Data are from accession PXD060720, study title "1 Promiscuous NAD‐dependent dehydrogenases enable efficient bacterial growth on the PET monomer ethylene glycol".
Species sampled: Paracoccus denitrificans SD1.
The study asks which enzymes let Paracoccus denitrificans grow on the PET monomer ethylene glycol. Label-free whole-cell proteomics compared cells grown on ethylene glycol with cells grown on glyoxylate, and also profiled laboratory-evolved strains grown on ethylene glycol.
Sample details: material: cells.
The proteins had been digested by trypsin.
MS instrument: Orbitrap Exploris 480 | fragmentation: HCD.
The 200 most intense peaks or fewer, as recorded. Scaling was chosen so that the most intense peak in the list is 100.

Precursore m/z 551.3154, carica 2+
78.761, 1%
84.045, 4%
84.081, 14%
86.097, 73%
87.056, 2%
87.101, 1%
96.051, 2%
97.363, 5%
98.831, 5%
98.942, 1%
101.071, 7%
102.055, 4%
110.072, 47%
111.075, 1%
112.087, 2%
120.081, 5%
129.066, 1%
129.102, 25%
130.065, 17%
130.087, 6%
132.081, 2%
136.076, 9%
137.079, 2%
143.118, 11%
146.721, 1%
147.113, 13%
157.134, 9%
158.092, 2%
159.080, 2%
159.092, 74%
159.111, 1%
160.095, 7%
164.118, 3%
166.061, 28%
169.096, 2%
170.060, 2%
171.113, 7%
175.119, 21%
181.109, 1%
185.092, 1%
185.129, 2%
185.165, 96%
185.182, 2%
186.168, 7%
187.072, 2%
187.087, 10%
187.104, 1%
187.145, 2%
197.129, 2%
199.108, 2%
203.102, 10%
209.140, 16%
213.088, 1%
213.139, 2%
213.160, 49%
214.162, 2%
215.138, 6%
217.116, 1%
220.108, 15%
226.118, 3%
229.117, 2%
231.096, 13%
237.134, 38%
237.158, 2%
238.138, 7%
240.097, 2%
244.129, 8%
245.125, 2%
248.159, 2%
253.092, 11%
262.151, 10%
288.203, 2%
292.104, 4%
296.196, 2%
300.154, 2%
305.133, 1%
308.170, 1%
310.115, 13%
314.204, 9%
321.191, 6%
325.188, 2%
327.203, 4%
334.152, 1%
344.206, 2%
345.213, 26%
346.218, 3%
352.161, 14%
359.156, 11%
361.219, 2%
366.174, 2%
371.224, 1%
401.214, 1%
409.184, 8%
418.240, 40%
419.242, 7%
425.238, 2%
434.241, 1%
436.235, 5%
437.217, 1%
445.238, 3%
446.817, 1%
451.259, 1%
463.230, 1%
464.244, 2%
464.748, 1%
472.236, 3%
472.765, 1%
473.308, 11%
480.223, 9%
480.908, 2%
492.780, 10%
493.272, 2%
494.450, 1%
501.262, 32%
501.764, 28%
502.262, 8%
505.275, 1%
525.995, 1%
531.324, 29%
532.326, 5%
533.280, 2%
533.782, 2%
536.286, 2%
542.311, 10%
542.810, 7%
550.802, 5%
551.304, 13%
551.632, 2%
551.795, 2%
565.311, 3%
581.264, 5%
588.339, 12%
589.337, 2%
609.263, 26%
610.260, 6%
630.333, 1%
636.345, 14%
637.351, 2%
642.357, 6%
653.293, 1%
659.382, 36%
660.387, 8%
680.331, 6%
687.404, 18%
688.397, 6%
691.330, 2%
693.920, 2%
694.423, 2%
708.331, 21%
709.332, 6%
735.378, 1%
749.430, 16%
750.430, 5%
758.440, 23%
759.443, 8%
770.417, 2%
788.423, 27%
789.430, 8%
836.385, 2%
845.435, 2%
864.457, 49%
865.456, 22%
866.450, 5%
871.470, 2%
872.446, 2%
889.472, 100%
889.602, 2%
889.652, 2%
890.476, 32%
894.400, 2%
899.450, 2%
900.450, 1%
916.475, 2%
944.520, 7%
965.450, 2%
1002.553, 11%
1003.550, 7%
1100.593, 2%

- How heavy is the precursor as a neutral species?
  1100.616 Da, which is the difference m/z − 1.00728 multiplied by 2.

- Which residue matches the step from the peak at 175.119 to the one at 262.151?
  The residue mass of serine (S) is 87.032, which matches the gap of 87.032.

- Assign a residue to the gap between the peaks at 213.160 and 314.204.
  The distance between the peaks is 101.044, which fits the residue mass of threonine (T), 101.048.

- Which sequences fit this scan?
  VLTEQLGVSR 99%

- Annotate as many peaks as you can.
  immonium E-H2O = 84.045 | immonium L/I = 86.097 | immonium L/I M+1 = 87.101 | immonium Q = 101.071 | immonium E = 102.055 | immonium R-NH3 = 112.087 | internal LG-CO = 143.118 | y1-NH3 = 158.092 | internal LG = 171.113 | y1 = 175.119 | a2 = 185.165 | a2 M+1 = 186.168 | internal LT-CO = 187.145 | internal LT-H2O = 197.129 | internal TE-CO = 203.102 | internal TE-H2O = 213.088 | b2 = 213.160 | b2 M+1 = 214.162 | internal LT = 215.138 | internal GVS-H2O = 226.118 | internal TE = 231.096 | internal GVS = 244.129 | y2-NH3 = 245.125 | y2 = 262.151 | b3-H2O = 296.196 | b3 = 314.204 | y6-H2O²⁺ = 321.191 | internal TEQ = 359.156 | y3 = 361.219 | y4-NH3 = 401.214 | y4 = 418.240 | y4 M+1 = 419.242 | b4-H2O = 425.238 | y8-H2O²⁺ = 436.235 | y8²⁺ = 445.238 | internal LTEQ = 472.236 | y9-H2O²⁺ = 492.780 | y9-NH3²⁺ = 493.272 | y5 = 531.324 | y5 M+1 = 532.326 | precursor-H2O²⁺ = 542.311 | precursor-H2O²⁺ M+1 = 542.810 | y6-NH3 = 642.357 | y6 = 659.382 | y6 M+1 = 660.387 | y7-H2O = 770.417 | y7 = 788.423 | y7 M+1 = 789.430 | y8-H2O = 871.470 | y8-NH3 = 872.446 | y8 = 889.472 | y8 M+1 = 890.476 | y9 = 1002.553 | y9 M+1 = 1003.550
Likely interfering peptide: VHDIANYIR [z=2] - b2 = 237.134 | y2 = 288.203 | b3 = 352.161 | b5 = 536.286 | y4 = 565.311 | y5 = 636.345 | y6 = 749.430 | y7 = 864.457